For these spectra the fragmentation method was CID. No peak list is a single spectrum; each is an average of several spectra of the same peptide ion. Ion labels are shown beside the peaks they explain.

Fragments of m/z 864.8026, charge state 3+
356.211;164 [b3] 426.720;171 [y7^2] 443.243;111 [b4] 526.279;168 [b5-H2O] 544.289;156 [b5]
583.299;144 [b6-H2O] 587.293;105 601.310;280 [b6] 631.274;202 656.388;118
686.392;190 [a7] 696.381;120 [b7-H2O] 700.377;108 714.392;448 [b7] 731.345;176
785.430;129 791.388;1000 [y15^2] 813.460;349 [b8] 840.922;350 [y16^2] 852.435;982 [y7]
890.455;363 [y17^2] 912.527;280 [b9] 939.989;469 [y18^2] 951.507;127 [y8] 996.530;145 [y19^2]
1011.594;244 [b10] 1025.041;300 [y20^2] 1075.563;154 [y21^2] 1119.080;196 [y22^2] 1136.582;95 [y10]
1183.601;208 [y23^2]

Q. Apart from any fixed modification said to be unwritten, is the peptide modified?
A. No, none.

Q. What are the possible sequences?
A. LLESTGIVVVPGSGFGQVPGTWHVR (confidence 99%)

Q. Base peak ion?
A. m/z 791.388, ion y15^2, the last 15 residues (PGSGFGQVPGTWHVR), charge 2+.

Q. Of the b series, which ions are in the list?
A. b3, b4, b5, b6, b7, b8, b9 and b10.

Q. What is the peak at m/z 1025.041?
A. Ion: y20^2. m/z: 1025.041. Corresponds to the last 20 residues (GIVVVPGSGFGQVPGTWHVR), charge 2+.

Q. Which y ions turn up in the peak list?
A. y7, y8, y10, y15, y16, y17, y18, y19, y20, y21, y22 and y23.